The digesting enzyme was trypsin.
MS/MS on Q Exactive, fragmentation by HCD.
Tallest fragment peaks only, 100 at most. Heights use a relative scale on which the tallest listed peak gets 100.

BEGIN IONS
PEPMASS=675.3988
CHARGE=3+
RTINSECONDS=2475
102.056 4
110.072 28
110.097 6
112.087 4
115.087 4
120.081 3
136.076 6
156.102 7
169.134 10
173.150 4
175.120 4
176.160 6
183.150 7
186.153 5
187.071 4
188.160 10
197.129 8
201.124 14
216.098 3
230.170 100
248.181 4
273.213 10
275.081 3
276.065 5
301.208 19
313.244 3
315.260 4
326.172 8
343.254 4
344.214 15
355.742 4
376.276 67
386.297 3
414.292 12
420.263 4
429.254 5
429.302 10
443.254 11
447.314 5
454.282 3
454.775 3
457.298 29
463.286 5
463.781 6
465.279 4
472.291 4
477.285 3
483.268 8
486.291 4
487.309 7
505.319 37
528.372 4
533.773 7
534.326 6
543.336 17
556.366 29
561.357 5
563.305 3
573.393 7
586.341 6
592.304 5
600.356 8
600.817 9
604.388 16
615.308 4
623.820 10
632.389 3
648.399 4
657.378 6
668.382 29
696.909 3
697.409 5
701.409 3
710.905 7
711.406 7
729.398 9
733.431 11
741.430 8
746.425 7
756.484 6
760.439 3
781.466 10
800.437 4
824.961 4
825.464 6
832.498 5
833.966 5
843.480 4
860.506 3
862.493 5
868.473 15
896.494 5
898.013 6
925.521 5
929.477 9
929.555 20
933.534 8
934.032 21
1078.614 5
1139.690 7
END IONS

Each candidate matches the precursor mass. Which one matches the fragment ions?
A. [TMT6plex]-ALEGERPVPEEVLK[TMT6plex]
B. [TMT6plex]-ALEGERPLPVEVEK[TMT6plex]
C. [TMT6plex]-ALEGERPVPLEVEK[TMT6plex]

Final answer: B, [TMT6plex]-ALEGERPLPVEVEK[TMT6plex]. Matched b and y ions stand at 13 for A, 20 for B and 18 for C.

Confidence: almost certain, 99%
Annotated peaks: 102.056 is immonium E, 112.087 is immonium R-NH3, 230.170 is cleaved tag, 273.213 is a1, 301.208 is b1, 326.172 is internal PVE, 376.276 is y1, 386.297 is a2, 414.292 is b2, 443.254 is b6++, 465.279 is y6++, 483.268 is b7-NH3++, 487.309 is y2-H2O, 505.319 is y2, 543.336 is b3, 600.356 is b4, 604.388 is y3, 648.399 is y9++, 701.409 is a5, 710.905 is b11++, 711.406 is b11++ isotope, 729.398 is b5, 733.431 is y4, 741.430 is y11++, 760.439 is b12++, 824.961 is b13++, 825.464 is b13++ isotope, 832.498 is y5, 862.493 is y13++, 868.473 is b6-NH3, 929.555 is y6, 1078.614 is b8-NH3, 1139.690 is y8